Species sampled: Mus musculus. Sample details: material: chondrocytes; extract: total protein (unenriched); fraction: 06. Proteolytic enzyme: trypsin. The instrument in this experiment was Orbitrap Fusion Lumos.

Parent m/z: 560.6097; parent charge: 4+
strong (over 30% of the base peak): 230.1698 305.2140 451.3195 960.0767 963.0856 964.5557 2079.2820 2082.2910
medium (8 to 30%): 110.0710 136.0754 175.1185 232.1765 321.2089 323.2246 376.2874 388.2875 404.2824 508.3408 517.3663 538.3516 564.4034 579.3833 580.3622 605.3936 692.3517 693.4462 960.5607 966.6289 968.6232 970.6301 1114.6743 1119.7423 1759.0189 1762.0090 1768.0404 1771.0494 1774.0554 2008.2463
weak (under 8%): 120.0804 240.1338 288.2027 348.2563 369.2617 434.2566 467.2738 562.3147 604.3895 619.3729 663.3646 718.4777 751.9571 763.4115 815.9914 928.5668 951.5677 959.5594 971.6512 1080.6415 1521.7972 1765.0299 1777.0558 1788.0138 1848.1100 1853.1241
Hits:
#1 [TMTpro]-K[TMTpro]YVDK[TMTpro]LEK[TMTpro]: 90%
Modifications: a TMTpro tag on the N-terminus, a TMTpro tag on K1, a TMTpro tag on K5 and a TMTpro tag on K8
Backbone bonds with an ion: 5 of 7
Source protein: Ubiquitin carboxyl-terminal hydrolase 5 (Usp5, P56399)
Species: Mus musculus
Measured neutral mass: 2238.410 Da
Order not fixed by the main ion series: Y2-D4
Fragment assignments: imm. Y = 136.0754 | cleaved tag = 305.2140 | b1++ = 369.2617 | y1 = 451.3195 | y2 = 580.3622 | y3 = 693.4462 | y7++ = 751.9571 | a3 = 971.6512 | b4 = 1114.6743